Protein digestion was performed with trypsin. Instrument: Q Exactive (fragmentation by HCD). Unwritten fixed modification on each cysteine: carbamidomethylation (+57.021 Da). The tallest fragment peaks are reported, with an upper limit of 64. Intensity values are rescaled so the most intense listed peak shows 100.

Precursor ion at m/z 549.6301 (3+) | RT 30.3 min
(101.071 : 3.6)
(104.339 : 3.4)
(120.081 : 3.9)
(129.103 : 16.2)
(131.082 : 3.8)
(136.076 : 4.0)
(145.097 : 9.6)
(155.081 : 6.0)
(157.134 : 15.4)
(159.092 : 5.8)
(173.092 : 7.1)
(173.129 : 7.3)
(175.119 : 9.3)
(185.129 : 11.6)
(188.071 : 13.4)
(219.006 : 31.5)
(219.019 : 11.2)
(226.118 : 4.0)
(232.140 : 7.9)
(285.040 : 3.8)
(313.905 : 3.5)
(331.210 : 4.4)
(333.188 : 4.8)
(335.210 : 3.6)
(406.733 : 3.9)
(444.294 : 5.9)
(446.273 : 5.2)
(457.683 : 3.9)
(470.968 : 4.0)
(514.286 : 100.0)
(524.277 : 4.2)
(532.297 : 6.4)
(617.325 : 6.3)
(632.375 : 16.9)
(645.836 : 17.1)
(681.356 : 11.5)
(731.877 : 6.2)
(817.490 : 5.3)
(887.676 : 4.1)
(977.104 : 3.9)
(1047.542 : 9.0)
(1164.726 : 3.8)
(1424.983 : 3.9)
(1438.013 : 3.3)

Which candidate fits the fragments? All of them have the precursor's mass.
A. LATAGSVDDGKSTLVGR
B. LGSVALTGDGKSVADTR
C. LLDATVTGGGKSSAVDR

LATAGSVDDGKSTLVGR, candidate A.

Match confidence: near certain
Annotation: 175.119 [y1] | 232.140 [y2] | 331.210 [y3] | 444.294 [y4] | 632.375 [y6] | 817.490 [y8] | 1047.542 [y10] | 524.277 [y10++] | 617.325 [y12++] | 645.836 [y13++] | 681.356 [y14++] | 731.877 [y15++] | 185.129 [b2] | 157.134 [a2]